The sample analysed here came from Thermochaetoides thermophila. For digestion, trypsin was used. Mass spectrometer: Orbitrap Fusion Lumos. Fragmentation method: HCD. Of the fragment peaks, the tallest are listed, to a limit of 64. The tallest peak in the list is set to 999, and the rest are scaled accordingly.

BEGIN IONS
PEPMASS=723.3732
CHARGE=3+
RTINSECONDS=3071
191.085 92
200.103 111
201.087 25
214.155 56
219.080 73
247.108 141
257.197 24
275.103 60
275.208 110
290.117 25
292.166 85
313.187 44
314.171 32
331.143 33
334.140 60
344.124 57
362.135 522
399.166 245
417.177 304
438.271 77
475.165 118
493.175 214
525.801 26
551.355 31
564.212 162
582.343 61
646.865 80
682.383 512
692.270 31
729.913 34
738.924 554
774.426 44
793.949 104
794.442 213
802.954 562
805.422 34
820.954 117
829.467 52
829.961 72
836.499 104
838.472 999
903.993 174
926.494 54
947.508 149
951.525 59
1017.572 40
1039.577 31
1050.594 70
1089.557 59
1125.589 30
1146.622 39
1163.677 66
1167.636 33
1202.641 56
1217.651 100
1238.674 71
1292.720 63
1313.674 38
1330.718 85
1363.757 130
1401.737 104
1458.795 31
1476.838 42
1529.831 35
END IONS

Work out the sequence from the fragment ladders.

The precursor is at m/z 723.3732, its charge is 3+, and its neutral mass is 2167.098 Da.

y ladder as read from the C-terminus, with water plus a proton (19.018) as the base:
y2 275.208: +256.190 = maybe K + K
y3 438.271: +163.063 = Y
y4 551.355: +113.084 = L/I
y6 836.499: +285.144 = possibly E + R, or V + W
y7 951.525: +115.026 = D
y8 1050.594: +99.069 = V
y9 1163.677: +113.083 = L/I
y10 1292.720: +129.043 = E
y11 1363.757: +71.037 = A
y12 1476.838: +113.081 = L/I
How far from the last y ion to MH+? 691.27 = an unassigned stretch

b ions read from the N-terminal end; the starting point is a proton (1.007):
b ion 275.103: +274.096 = an unassigned stretch
b ion 362.135: +87.032 = S
b ion 493.175: +131.040 = M
b ion 564.212: +71.037 = A
b ion 692.270: +128.058 = Q

From these steps alone: (274.096 Da)SMAQLAELVD(285.144 Da)LY(256.190 Da). I and L are not distinguished.

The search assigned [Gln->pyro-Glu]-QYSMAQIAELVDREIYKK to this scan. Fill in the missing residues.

[Gln->pyro-Glu]-QY accounts for the 274.096 gap (calc. 274.095).
RE accounts for the 285.144 gap (calc. 285.144).
KK accounts for the 256.190 gap (calc. 256.190).
The whole peptide comes to 2167.098 Da, against 2167.098 measured.

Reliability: confident, 99%
Fragment ions: 275.208 (y2); 438.271 (y3); 551.355 (y4); 836.499 (y6); 951.525 (y7); 1050.594 (y8); 525.801 (y8++); 1163.677 (y9); 582.343 (y9++); 1292.720 (y10); 646.865 (y10++); 1363.757 (y11); 682.383 (y11++); 1476.838 (y12); 738.924 (y12++); 802.954 (y13++); 838.472 (y14++); 903.993 (y15++); 947.508 (y16++); 275.103 (b2); 362.135 (b3); 493.175 (b4); 564.212 (b5); 692.270 (b6); 257.197 (y2-H2O); 729.913 (y12-H2O++); 793.949 (y13-H2O++); 794.442 (y13-NH3++); 829.467 (y14-H2O++); 829.961 (y14-NH3++); 344.124 (b3-H2O); 475.165 (b4-H2O); 247.108 (a2); 334.140 (a3); 191.085 (internal SM-CO); 200.103 (internal AQ); 201.087 (internal AE); 219.080 (internal SM); 290.117 (internal SMA); 292.166 (internal YK); 313.187 (internal AQI); 314.171 (internal IAE); 331.143 (internal MAQ)